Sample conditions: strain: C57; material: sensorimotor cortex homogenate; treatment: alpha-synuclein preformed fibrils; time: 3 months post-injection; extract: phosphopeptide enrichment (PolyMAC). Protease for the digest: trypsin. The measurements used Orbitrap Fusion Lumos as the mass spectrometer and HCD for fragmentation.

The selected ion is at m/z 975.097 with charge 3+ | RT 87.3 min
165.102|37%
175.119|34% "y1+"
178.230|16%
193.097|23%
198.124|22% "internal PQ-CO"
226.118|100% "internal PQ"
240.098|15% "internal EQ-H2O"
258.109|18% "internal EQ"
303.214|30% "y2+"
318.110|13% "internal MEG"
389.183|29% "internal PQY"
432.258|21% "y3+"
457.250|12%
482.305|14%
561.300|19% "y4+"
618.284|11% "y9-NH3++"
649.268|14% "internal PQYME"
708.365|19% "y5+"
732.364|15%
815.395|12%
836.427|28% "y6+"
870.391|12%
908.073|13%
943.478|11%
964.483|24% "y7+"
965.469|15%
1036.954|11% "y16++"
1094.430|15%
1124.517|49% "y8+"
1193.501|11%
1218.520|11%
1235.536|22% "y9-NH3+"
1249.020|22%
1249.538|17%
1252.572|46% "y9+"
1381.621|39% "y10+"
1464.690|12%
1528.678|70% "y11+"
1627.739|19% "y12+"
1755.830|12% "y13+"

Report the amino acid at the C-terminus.
Arginine [R].

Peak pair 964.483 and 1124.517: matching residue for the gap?
The gap is 160.034, which matches cysteine (C) with carbamidomethylation, residue mass 160.031.

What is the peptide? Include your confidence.
TTPQYMEGMEQVFEQC[+57.0215]QQFEEKR
Match confidence: 0.99
Close rivals: none close

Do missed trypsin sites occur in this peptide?
1 left uncut: after K22.

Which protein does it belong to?
Protein kinase C and casein kinase substrate in neurons protein 1 (Pacsin1, Q61644), residues 216 to 238.